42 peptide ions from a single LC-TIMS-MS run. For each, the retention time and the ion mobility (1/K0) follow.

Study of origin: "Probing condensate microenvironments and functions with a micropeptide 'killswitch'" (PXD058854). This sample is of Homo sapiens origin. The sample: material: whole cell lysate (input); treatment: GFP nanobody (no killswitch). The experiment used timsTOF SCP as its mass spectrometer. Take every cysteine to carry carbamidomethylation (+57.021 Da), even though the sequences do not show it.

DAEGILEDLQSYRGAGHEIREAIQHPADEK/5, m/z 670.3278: 42.8 min, 1/K0 0.913
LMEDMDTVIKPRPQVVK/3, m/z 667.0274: 32.5 min, 1/K0 0.985
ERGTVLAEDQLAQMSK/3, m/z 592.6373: 30.3 min, 1/K0 0.875
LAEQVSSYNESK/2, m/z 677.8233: 16.4 min, 1/K0 0.979
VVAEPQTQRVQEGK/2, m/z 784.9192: 13.5 min, 1/K0 1.032
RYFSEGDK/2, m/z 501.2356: 12.5 min, 1/K0 0.839
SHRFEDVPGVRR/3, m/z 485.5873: 15.5 min, 1/K0 0.771
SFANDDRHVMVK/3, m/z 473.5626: 16.0 min, 1/K0 0.759
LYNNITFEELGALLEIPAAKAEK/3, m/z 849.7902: 61.9 min, 1/K0 1.118
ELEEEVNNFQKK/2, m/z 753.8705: 21.8 min, 1/K0 1.055
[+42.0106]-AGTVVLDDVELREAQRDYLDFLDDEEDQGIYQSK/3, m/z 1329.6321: 59.9 min, 1/K0 1.284
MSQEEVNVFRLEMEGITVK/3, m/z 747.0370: 47.4 min, 1/K0 0.973
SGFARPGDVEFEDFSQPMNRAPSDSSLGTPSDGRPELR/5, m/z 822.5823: 39.3 min, 1/K0 1.044
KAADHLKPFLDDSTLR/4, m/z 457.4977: 29.4 min, 1/K0 0.797
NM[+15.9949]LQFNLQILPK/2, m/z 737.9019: 49.2 min, 1/K0 1.000
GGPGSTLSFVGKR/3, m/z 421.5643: 25.6 min, 1/K0 0.732
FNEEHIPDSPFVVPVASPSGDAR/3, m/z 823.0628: 43.6 min, 1/K0 0.933
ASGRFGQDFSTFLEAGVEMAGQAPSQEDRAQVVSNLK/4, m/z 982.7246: 53.4 min, 1/K0 1.192
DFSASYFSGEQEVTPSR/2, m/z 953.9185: 36.1 min, 1/K0 1.129
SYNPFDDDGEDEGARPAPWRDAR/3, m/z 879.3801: 32.9 min, 1/K0 0.949
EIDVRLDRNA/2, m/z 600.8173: 22.7 min, 1/K0 0.904
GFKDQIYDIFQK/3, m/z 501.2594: 42.8 min, 1/K0 0.751
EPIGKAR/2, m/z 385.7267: 11.9 min, 1/K0 0.741
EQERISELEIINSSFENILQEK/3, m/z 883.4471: 56.8 min, 1/K0 0.984
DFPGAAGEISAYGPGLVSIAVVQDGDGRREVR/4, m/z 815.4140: 49.8 min, 1/K0 1.017
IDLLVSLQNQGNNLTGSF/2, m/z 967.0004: 58.1 min, 1/K0 1.152
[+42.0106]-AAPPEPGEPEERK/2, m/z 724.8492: 17.1 min, 1/K0 0.986
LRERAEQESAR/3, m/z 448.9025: 10.6 min, 1/K0 0.783
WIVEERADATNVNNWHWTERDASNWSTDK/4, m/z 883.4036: 39.4 min, 1/K0 1.073
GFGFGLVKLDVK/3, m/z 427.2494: 45.9 min, 1/K0 0.757
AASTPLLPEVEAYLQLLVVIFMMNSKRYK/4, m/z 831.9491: 64.8 min, 1/K0 1.028
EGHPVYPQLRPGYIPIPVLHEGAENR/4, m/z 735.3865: 43.5 min, 1/K0 1.006
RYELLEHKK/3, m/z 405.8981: 12.9 min, 1/K0 0.722
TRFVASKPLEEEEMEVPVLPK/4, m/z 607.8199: 39.6 min, 1/K0 0.901
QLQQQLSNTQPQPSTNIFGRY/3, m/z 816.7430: 39.8 min, 1/K0 0.942
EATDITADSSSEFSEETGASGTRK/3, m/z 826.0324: 24.8 min, 1/K0 1.035
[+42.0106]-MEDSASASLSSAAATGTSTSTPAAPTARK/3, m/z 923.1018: 31.7 min, 1/K0 1.124
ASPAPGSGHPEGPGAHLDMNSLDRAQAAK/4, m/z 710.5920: 25.5 min, 1/K0 0.955
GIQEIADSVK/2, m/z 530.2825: 28.9 min, 1/K0 0.863
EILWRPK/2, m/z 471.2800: 24.9 min, 1/K0 0.829
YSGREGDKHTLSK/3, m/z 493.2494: 10.6 min, 1/K0 0.769
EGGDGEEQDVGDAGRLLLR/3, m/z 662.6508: 35.4 min, 1/K0 0.920